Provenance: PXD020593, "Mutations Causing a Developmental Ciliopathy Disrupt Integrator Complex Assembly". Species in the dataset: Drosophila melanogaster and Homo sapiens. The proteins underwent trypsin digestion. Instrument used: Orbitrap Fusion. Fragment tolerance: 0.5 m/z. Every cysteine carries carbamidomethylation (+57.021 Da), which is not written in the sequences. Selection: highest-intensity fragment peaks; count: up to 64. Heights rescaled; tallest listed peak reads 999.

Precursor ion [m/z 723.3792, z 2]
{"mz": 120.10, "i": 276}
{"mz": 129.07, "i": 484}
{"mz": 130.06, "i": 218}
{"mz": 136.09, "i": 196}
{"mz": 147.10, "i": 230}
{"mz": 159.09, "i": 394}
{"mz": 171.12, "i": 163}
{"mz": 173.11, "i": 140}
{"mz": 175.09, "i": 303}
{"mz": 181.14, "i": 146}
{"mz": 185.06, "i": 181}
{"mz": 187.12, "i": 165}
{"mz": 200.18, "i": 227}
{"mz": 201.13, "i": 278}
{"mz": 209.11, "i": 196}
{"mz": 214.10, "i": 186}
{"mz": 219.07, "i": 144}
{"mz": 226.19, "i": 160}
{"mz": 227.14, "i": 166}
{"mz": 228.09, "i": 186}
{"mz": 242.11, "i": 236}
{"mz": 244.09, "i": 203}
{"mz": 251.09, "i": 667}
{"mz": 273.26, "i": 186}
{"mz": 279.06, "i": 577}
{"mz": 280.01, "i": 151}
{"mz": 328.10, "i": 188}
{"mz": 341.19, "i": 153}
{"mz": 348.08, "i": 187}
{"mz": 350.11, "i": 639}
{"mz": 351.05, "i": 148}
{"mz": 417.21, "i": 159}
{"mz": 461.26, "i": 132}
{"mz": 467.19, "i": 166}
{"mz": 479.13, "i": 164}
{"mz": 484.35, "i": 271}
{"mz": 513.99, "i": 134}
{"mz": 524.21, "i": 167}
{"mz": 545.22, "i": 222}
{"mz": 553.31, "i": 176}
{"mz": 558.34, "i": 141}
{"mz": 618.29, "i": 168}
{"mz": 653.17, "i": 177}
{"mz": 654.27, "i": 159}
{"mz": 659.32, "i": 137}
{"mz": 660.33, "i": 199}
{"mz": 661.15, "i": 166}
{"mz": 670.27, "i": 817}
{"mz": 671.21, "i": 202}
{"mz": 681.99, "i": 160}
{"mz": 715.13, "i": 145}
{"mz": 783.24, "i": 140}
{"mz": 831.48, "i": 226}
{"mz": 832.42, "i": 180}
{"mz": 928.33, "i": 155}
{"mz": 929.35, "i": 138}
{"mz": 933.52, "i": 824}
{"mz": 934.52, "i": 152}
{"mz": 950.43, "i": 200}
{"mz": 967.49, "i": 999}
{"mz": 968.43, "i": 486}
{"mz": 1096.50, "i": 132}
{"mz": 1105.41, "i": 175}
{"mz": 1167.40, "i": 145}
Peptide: MFAEPSLPINQAK - 99%
Molecular formula: C65H104N16O19S
Calculated monoisotopic mass: 1444.7384 Da
Precursor mass error: +3.7 ppm
Matched intensity: 41%
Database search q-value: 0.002
Precursor neutral mass: 1444.744 Da
Marked peaks: {"147.10": "y1 +K", "670.27": "y6", "967.49": "y9 +PSL", "484.35": "y9 2+", "1096.50": "y10 +E", "279.06": "b2 +MF", "350.11": "b3 +A", "479.13": "b4 +E", "129.07": "y1-H2O", "200.18": "y2-H2O", "328.10": "y3-H2O", "251.09": "a2", "120.10": "imm F", "351.05": "b3 isotope", "671.21": "y6 isotope", "968.43": "y9 isotope"}